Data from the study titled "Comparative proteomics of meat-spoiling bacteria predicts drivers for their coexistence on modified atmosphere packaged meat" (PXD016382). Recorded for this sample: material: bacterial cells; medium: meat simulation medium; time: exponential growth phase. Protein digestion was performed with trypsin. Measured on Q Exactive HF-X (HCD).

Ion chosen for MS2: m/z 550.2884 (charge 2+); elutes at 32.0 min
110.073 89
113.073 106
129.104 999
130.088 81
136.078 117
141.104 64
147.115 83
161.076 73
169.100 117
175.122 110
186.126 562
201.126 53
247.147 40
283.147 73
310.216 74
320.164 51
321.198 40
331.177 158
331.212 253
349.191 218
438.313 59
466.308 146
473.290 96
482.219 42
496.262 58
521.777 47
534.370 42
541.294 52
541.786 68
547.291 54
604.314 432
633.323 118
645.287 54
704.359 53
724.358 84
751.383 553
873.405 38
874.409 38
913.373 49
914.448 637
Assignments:
136.078  imm(Y)
169.100  b2-NH3
175.122  y1
186.126  b2
321.198  a3
331.177  b3-H2O
331.212  y3
349.191  b3
496.262  b4
521.777  y9(2+)
547.291  y5
604.314  y6
751.383  y7
914.448  y8
Best candidate: GKYFGTDGVR
Confidence: 0.99
PTMs: none
Observed mass: 1098.562 Da
Probably co-isolated: KEQGSDIDAAC(cam)GQLR (3+), giving y4 473.290, y5 633.323, y6 704.359, b8 873.405